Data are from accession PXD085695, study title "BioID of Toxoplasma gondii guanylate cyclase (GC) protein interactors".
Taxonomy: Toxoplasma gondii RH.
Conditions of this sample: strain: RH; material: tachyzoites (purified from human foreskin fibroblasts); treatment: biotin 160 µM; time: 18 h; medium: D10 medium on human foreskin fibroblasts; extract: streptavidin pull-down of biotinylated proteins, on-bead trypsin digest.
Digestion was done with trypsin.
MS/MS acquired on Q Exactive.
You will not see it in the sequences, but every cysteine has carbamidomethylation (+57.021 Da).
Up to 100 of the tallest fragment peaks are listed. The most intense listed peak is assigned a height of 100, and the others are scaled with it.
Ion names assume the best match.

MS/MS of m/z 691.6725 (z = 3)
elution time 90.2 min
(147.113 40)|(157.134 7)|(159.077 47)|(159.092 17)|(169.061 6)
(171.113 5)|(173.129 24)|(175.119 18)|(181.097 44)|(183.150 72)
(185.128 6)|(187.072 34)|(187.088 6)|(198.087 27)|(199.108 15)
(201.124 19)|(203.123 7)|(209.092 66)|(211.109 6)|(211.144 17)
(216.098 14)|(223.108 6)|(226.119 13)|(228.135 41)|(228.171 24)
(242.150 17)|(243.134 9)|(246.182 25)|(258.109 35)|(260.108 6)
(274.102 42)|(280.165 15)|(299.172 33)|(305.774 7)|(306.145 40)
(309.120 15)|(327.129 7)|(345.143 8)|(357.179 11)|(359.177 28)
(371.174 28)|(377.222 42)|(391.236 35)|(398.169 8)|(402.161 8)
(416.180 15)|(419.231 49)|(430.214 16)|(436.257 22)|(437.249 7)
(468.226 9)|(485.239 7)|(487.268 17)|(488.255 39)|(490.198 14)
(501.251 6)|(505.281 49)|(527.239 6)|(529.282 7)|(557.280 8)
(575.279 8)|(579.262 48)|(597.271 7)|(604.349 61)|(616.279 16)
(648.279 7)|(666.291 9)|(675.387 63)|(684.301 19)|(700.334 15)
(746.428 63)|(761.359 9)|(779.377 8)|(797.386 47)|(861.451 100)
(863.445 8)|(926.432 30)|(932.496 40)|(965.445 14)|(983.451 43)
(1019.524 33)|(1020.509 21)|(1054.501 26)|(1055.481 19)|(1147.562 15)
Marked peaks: {"y1": 147.113, "y2": 246.182, "y3": 377.222, "y4": 505.281, "y5": 604.349, "y6": 675.387, "y7": 746.428, "y8": 861.451, "y9": 932.496, "y10": 1019.524, "b5": 597.271, "b6": 684.301, "b7": 797.386, "b8": 926.432, "b9": 983.451, "y2-H2O": 228.171, "y4-H2O": 487.268, "y4-NH3": 488.255, "b2-H2O": 209.092, "b3-H2O": 306.145, "b4-H2O": 419.231, "b5-H2O": 579.262, "b6-H2O": 666.291, "b7-H2O": 779.377, "b9-H2O": 965.445, "a2": 199.108, "internal-AS": 159.077, "internal-EG-H2O": 169.061, "internal-AV": 171.113, "internal-SL-CO": 173.129, "internal-PL-CO": 183.150, "internal-EG": 187.072, "internal-GAS-H2O": 198.087, "internal-SL": 201.124, "internal-PL": 211.144, "internal-GAS": 216.098, "internal-VQ": 228.135, "internal-AAV": 242.150, "internal-LE": 243.134, "internal-EGA": 258.109, "internal-QM": 260.108, "internal-SAD": 274.102, "internal-AVQ": 299.172, "internal-EGAS": 345.143, "internal-DAAV": 357.179, "internal-VQM": 359.177, "internal-PLC": 371.174, "internal-AVQM": 430.214, "internal-PPLC": 468.226, "internal-CSLE": 490.198, "internal-PLCSLE": 700.334}
Best candidate: EPPLCSLEGASADAAVQMVK [99%]
Chemical formula: C87H145N23O31S2
Monoisotopic mass: 2071.9918 Da
Precursor error: +1.9 ppm
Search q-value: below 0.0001
Source protein: Putative transmembrane protein (BN1205_067760, B9PMS1)
Residues: 276-295
Taxon: Toxoplasma gondii
Precursor neutral mass: 2071.996 Da